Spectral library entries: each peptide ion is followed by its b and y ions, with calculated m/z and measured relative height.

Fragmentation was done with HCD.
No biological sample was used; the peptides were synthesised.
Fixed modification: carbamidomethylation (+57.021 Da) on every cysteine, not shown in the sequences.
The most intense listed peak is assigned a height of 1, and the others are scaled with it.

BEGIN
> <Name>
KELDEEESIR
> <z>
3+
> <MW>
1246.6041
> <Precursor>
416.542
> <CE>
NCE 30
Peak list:
1) 175.119(0.68) = y1
2) 188.121(0.03) = y3^2
3) 258.145(0.09) = b2
4) 288.203(0.23) = y2
5) 308.153(0.02) = b5^2
6) 371.229(0.20) = b3
7) 375.235(1.00) = y3
8) 486.256(0.61) = b4
9) 504.278(0.97) = y4
10) 615.298(0.44) = b5
11) 633.320(0.23) = y5
12) 744.341(0.14) = b6
13) 762.363(0.02) = y6
END

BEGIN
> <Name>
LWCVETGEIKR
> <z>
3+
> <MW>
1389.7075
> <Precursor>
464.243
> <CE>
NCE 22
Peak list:
1) 175.119(0.03) = y1
2) 273.174(0.02) = y4^2
3) 300.171(0.19) = b2
4) 352.208(0.03) = y6^2
5) 416.730(0.03) = y7^2
6) 460.201(0.03) = b3
7) 466.264(0.12) = y8^2
8) 546.279(1.00) = y9^2
9) 602.362(0.02) = y5
10) 639.319(0.27) = y10^2
11) 703.410(0.04) = y6
12) 832.452(0.06) = y7
13) 931.521(0.01) = y8
END

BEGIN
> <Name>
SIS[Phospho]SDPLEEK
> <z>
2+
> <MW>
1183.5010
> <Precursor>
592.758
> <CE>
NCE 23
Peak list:
1) 147.113(0.22) = y1
2) 201.123(0.04) = b2
3) 276.155(0.44) = y2
4) 368.122(0.33) = b3
5) 570.181(0.11) = b5
6) 615.335(1.00) = y5
7) 730.362(0.39) = y6
8) 817.394(0.66) = y7
9) 909.360(0.04) = b8
END

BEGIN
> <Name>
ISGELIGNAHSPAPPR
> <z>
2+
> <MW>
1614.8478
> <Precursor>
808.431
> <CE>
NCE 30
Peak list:
1) 175.119(0.02) = y1
2) 201.123(0.07) = b2
3) 258.145(0.07) = b3
4) 272.172(0.02) = y2
5) 369.224(0.34) = y3
6) 387.187(0.49) = b4
7) 440.262(0.03) = y4
8) 500.271(0.34) = b5
9) 502.257(0.10) = y10^2
10) 537.314(0.41) = y5
11) 558.799(0.16) = y11^2
12) 613.356(0.09) = b6
13) 615.341(0.18) = y12^2
14) 624.346(0.34) = y6
15) 679.862(0.05) = y13^2
16) 708.373(0.25) = y14^2
17) 751.889(0.36) = y15^2
18) 761.405(0.27) = y7
19) 832.442(0.17) = y8
20) 855.457(0.05) = b9
21) 946.485(0.19) = y9
22) 992.516(0.14) = b10
23) 1003.507(1.00) = y10
24) 1079.548(0.16) = b11
25) 1116.591(0.49) = y11
26) 1229.675(0.12) = y12
27) 1247.638(0.16) = b13
28) 1415.739(0.03) = y14
END

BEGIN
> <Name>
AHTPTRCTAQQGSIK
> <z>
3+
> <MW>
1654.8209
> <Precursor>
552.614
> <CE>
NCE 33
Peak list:
1) 147.113(0.17) = y1
2) 209.103(0.83) = b2
3) 260.197(0.07) = y2
4) 310.151(0.24) = b3
5) 347.229(0.03) = y3
6) 404.250(0.05) = y4
7) 532.309(0.01) = y5
8) 562.767(0.02) = b10^2
9) 625.320(0.02) = y11^2
10) 626.796(0.02) = b11^2
11) 655.307(0.05) = b12^2
12) 660.367(0.02) = y6
13) 673.846(1.00) = y12^2
14) 698.823(0.03) = b13^2
15) 724.370(0.98) = y13^2
16) 731.405(0.02) = y7
17) 832.452(0.01) = y8
18) 992.483(0.03) = y9
END

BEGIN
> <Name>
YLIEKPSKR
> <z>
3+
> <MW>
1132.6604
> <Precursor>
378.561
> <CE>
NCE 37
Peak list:
1) 175.119(0.29) = y1
2) 244.153(0.05) = y4^2
3) 277.155(0.02) = b2
4) 303.214(0.04) = y2
5) 308.200(0.07) = y5^2
6) 390.239(0.09) = b3
7) 429.264(0.04) = y7^2
8) 487.299(1.00) = y4
9) 615.394(0.29) = y5
10) 744.429(0.34) = b6
11) 857.520(0.04) = y7
END

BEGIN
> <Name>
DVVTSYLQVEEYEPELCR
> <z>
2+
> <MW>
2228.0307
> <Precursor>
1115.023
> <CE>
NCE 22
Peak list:
1) 175.119(0.05) = y1
2) 215.103(0.05) = b2
3) 314.171(0.07) = b3
4) 335.150(0.10) = y2
5) 415.219(0.08) = b4
6) 448.234(0.06) = y3
7) 502.251(0.03) = b5
8) 577.276(0.02) = y4
9) 665.314(0.12) = b6
10) 674.329(1.00) = y5
11) 778.398(0.23) = b7
12) 803.372(0.41) = y6
13) 864.401(0.03) = y13^2
14) 906.457(0.17) = b8
15) 907.917(0.02) = y14^2
16) 958.441(0.08) = y15^2
17) 966.435(0.26) = y7
18) 1005.525(0.39) = b9
19) 1007.975(0.04) = y16^2
20) 1095.478(0.26) = y8
21) 1134.568(0.12) = b10
22) 1224.520(0.65) = y9
23) 1263.610(0.13) = b11
24) 1323.589(0.36) = y10
25) 1426.674(0.13) = b12
26) 1451.647(0.39) = y11
27) 1555.716(0.18) = b13
28) 1564.731(0.27) = y12
29) 1727.795(0.10) = y13
30) 1814.827(0.07) = y14
END

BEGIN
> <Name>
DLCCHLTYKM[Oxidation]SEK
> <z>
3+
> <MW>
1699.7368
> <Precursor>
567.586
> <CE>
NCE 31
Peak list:
1) 147.113(0.14) = y1
2) 229.118(0.14) = b2
3) 276.155(0.02) = y2
4) 319.663(0.01) = y5^2
5) 363.187(0.04) = y3
6) 389.149(0.04) = b3
7) 401.194(0.03) = y6^2
8) 451.718(0.05) = y7^2
9) 508.260(0.05) = y8^2
10) 510.223(0.08) = y4
11) 576.790(0.16) = y9^2
12) 638.318(0.06) = y5
13) 656.805(0.32) = y10^2
14) 686.238(0.02) = b5
15) 713.302(0.01) = b11^2
16) 736.820(1.00) = y11^2
17) 777.823(0.01) = b12^2
18) 793.362(0.03) = y12^2
19) 799.323(0.04) = b6
20) 801.381(0.06) = y6
21) 900.370(0.03) = b7
22) 902.429(0.12) = y7
23) 1015.513(0.06) = y8
24) 1152.572(0.03) = y9
END

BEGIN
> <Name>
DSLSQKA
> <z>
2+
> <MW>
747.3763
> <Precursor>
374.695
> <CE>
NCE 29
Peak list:
1) 203.066(0.35) = b2
2) 218.150(0.54) = y2
3) 273.666(0.10) = y5^2
4) 316.150(0.03) = b3
5) 346.208(0.10) = y3
6) 403.182(0.02) = b4
7) 433.241(1.00) = y4
8) 546.325(0.46) = y5
9) 633.357(0.07) = y6
END

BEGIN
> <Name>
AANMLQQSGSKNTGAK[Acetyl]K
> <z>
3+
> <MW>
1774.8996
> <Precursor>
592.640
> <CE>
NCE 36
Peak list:
1) 143.081(0.64) = b2
2) 147.113(0.28) = y1
3) 257.124(1.00) = b3
4) 317.218(0.52) = y2
5) 388.165(0.14) = b4
6) 388.255(0.14) = y3
7) 445.277(0.31) = y4
8) 466.762(0.05) = y9^2
9) 510.278(0.36) = y10^2
10) 546.325(0.34) = y5
11) 574.307(0.30) = y11^2
12) 638.336(0.32) = y12^2
13) 660.367(0.40) = y6
14) 694.878(0.73) = y13^2
15) 760.398(0.23) = y14^2
16) 788.462(0.18) = y7
17) 817.420(0.16) = y15^2
18) 875.495(0.07) = y8
19) 932.516(0.43) = y9
20) 1019.548(0.70) = y10
21) 1147.607(0.29) = y11
22) 1275.665(0.05) = y12
END

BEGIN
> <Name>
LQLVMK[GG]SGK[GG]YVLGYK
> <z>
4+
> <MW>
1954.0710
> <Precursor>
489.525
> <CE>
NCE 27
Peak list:
1) 147.113(0.24) = y1
2) 240.644(0.11) = y4^2
3) 242.150(0.84) = b2
4) 290.179(0.03) = y5^2
5) 310.176(0.11) = y2
6) 355.234(0.43) = b3
7) 367.198(0.69) = y3
8) 454.302(0.18) = b4
9) 480.282(1.00) = y4
10) 486.271(0.03) = b8^2
11) 492.779(0.07) = y7^2
12) 501.266(0.06) = y11^3
13) 521.290(0.08) = y8^2
14) 534.289(0.05) = y12^3
15) 564.806(0.19) = y9^2
16) 571.983(0.04) = y13^3
17) 579.350(0.29) = y5
18) 585.343(0.09) = b5
19) 607.340(0.03) = b9^2
20) 685.875(0.24) = y10^2
21) 688.871(0.04) = b10^2
22) 742.413(0.26) = y6
23) 751.395(0.40) = y11^2
24) 800.929(0.15) = y12^2
25) 1128.605(0.06) = y9
END

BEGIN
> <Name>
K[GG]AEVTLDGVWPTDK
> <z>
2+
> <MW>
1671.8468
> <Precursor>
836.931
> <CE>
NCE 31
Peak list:
1) 147.113(0.05) = y1
2) 262.140(0.09) = y2
3) 314.182(0.22) = b2
4) 363.187(0.07) = y3
5) 443.225(0.32) = b3
6) 460.240(1.00) = y4
7) 542.293(0.24) = b4
8) 643.341(0.08) = b5
9) 646.320(0.41) = y5
10) 745.388(0.02) = y6
11) 756.425(0.06) = b6
12) 802.409(0.25) = y7
13) 871.452(0.05) = b7
14) 917.436(0.20) = y8
15) 928.473(0.03) = b8
16) 1027.542(0.14) = b9
17) 1030.520(0.18) = y9
18) 1131.568(0.45) = y10
19) 1213.621(0.14) = b10
20) 1230.636(0.21) = y11
21) 1359.679(0.29) = y12
22) 1430.716(0.11) = y13
END

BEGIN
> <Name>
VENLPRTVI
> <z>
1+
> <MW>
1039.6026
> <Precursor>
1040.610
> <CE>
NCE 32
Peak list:
1) 229.118(0.16) = b2
2) 343.161(0.56) = b3
3) 456.245(0.14) = b4
4) 488.319(0.03) = y4
5) 553.298(0.02) = b5
6) 585.372(0.55) = y5
7) 698.456(0.16) = y6
8) 709.399(0.32) = b6
9) 810.447(0.16) = b7
10) 812.499(1.00) = y7
11) 909.515(0.16) = b8
END

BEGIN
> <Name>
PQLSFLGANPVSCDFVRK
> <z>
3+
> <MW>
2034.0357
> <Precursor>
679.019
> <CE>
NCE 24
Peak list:
1) 226.119(0.80) = b2
2) 339.203(0.30) = b3
3) 554.284(0.40) = y9^2
4) 611.306(0.10) = y10^2
5) 675.335(0.50) = y12^2
6) 686.387(0.20) = b6
7) 731.877(0.30) = y13^2
8) 805.411(0.20) = y14^2
9) 848.927(0.60) = y15^2
10) 905.469(1.00) = y16^2
11) 911.440(0.50) = y7
12) 928.489(0.20) = b9
13) 969.499(0.10) = y17^2
14) 1107.562(0.20) = y9
END